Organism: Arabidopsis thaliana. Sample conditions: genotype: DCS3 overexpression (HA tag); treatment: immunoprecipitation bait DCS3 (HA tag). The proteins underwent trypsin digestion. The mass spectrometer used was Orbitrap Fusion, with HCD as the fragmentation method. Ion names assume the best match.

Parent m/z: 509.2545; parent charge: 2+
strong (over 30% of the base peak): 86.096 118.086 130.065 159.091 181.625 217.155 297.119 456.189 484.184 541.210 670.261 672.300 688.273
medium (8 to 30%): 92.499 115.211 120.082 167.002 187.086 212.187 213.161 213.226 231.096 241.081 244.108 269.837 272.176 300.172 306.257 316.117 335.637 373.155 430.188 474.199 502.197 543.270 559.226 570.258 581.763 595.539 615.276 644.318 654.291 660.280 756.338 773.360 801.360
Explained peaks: 86.096 immonium L/I, 118.086 y1, 159.091 immonium W, 213.161 internal LV, 217.155 y2, 231.096 a2, 241.081 b2-H2O, 244.108 internal GW, 272.176 internal WL-CO, 300.172 internal WL, 316.117 b3, 430.188 internal GWW, 474.199 a4, 484.184 b4-H2O, 502.197 b4, 543.270 internal GWWL, 660.280 a5, 670.261 b5-H2O, 688.273 b5, 773.360 a6, 801.360 b6
ID: EEGWWLVV
Certainty: 0.99
Other contenders: none
Theoretical neutral mass: 1016.4967 Da | Mass error: -2.2 ppm | Bond coverage: 5 of 7 | Observed mass: 1016.494 Da | Residues the ladder does not order: E1-G3